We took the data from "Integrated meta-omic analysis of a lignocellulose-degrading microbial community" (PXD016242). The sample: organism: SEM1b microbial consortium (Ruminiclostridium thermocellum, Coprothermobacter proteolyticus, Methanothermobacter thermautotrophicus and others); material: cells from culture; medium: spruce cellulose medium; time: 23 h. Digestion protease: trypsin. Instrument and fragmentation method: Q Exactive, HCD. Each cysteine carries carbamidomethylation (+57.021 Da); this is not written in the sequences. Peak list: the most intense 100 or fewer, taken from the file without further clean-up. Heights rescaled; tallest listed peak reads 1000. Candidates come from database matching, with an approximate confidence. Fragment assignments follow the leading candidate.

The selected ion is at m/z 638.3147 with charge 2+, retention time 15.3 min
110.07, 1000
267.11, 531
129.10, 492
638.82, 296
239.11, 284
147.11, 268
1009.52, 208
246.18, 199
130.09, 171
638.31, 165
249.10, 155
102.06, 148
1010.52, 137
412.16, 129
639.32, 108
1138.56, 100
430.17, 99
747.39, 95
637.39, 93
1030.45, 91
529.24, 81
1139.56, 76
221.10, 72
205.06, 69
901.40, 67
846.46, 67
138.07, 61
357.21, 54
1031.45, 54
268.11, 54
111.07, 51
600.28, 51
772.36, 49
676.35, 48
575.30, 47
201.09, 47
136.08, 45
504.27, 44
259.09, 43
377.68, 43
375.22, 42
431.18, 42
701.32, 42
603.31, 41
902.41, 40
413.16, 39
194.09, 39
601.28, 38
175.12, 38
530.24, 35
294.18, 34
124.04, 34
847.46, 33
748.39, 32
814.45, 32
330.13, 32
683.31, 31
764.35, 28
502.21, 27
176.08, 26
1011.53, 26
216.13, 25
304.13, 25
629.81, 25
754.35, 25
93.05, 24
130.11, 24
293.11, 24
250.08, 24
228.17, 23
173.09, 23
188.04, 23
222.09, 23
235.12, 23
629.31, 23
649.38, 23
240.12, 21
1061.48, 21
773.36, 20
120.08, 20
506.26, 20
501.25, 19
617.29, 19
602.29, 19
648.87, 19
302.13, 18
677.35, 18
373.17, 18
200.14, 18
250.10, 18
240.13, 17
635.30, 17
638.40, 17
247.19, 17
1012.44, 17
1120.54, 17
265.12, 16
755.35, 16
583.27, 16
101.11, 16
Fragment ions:
- 101.11: K immonium
- 102.06: E immonium
- 110.07: H immonium
- 111.07: H immonium M+1
- 129.10: y(1)-H2O
- 130.09: y(1)-NH3
- 130.11: y(1)-H2O M+1
- 136.08: Y immonium
- 147.11: y(1)
- 173.09: int AT
- 201.09: int AE
- 228.17: y(2)-H2O
- 239.11: a(2)
- 240.12: a(2) M+1
- 246.18: y(2)
- 247.19: y(2) M+1
- 249.10: b(2)-H2O
- 250.10: b(2)-H2O M+1
- 259.09: int EE
- 265.12: int EY-CO
- 267.11: b(2)
- 268.11: b(2) M+1
- 293.11: int EY
- 302.13: int TAE
- 330.13: int AEE
- 357.21: y(3)-H2O
- 373.17: int ATAE
- 375.22: y(3)
- 377.68: b(7)-H2O(2+)
- 412.16: b(3)-H2O
- 413.16: b(3)-H2O M+1
- 430.17: b(3)
- 431.18: int TAEE
- 501.25: a(4)
- 504.27: y(4)
- 529.24: b(4)
- 530.24: b(4) M+1
- 575.30: y(5)
- 600.28: b(5)
- 601.28: b(5) M+1
- 602.29: b(5) M+2
- 629.31: precursor-H2O(2+)
- 629.81: precursor-H2O(2+) M+1
- 638.31: precursor(2+)
- 676.35: y(6)
- 677.35: y(6) M+1
- 683.31: b(6)-H2O
- 701.32: b(6)
- 747.39: y(7)
- 748.39: y(7) M+1
- 754.35: b(7)-H2O
- 755.35: b(7)-H2O M+1
- 772.36: b(7)
- 773.36: b(7) M+1
- 846.46: y(8)
- 847.46: y(8) M+1
- 901.40: b(8)
- 902.41: b(8) M+1
- 1009.52: y(9)
- 1010.52: y(9) M+1
- 1011.53: y(9) M+2
- 1012.44: b(9)-H2O
- 1030.45: b(9)
- 1031.45: b(9) M+1
- 1120.54: y(10)-H2O
- 1138.56: y(10)
- 1139.56: y(10) M+1
Putative peptide: HEYVATAEEVK - 99%
Modifications: none
Chemical formula: C56H86N14O20
Backbone bonds with an ion: 10 of 10
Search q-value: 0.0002
From protein: Probable glycine dehydrogenase (decarboxylating) subunit 2 (gcvPB, B5Y9D3)
Protein positions: 377-387
Protein's organism: Coprothermobacter proteolyticus
Precursor neutral mass: 1274.615 Da